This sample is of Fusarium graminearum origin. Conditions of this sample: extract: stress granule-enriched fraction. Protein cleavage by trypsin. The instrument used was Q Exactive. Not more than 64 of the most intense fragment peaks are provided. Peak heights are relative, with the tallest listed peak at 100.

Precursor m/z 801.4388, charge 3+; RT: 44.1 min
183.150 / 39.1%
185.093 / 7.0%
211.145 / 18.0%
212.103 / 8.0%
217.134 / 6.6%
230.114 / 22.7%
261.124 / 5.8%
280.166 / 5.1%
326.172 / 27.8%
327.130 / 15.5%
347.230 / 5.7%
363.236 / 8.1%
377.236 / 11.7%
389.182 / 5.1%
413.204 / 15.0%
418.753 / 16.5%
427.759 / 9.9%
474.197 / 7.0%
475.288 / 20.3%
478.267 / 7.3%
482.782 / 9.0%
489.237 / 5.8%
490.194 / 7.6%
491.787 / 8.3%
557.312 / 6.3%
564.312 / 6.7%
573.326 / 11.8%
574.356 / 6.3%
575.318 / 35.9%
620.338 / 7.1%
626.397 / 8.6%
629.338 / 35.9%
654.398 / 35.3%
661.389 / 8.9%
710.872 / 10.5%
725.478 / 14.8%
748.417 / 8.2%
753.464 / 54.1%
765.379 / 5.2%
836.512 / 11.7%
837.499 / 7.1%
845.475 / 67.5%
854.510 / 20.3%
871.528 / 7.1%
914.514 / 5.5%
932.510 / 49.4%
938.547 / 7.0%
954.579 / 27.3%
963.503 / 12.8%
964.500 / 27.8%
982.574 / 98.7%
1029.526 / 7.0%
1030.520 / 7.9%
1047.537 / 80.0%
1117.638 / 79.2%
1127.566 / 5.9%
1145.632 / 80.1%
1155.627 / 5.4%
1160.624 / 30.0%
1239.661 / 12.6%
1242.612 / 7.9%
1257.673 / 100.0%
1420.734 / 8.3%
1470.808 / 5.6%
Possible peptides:
1. LSRPSLVTQYPIDSPSSVGASIK (confidence 99%)
Elemental formula: C106H176N28O35 | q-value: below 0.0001 | From protein: Trafficking protein particle complex subunit 13 (FUG_LOCUS356273, A0A2H3G1I2) | Protein positions: 25-47 | Organism: Gibberella zeae | Measured neutral mass: 2401.295 Da
Peaks accounted for: y13+ at 1257.67 | b9+ at 982.57 | b10+ at 1145.63 | y11+ at 1047.54 | a10+ at 1117.64 | y9+ at 845.48 | b7+ at 753.46 | y10+ at 932.51 | int. PI-CO at 183.15 | y13++ at 629.34 | b6+ at 654.40 | y12+ at 1160.62 | int. PID at 326.17 | b18++ at 964.50 | a9+ at 954.58 | int. TQ at 230.11 | b8+ at 854.51 | y5+ at 475.29 | int. PI at 211.15 | b8-H2O++ at 418.75 | int. PIDS at 413.20 | y13-H2O+ at 1239.66 | b10++ at 573.33 | b7++ at 377.24 | b8-H2O+ at 836.51 | y14++ at 710.87 | b8++ at 427.76 | b9-H2O++ at 482.78 | y7+ at 661.39 | a6+ at 626.40 | b9++ at 491.79 | y14+ at 1420.73 | y8+ at 748.42 | int. TQ-H2O at 212.10 | y11-NH3+ at 1030.52 | y13-H2O++ at 620.34 | y11-H2O+ at 1029.53 | int. PS at 185.09 | b10-H2O++ at 564.31 | y6+ at 574.36 | int. YP at 261.12 | int. YPID at 489.24 | y3+ at 347.23 | b13+ at 1470.81 | int. QYP at 389.18
Likely interfering peptide: FPNDYPYQPPSFK (2+, m/z 800.38): b4+ at 474.20 | y4+ at 478.27 | y5+ at 575.32 | y8+ at 963.50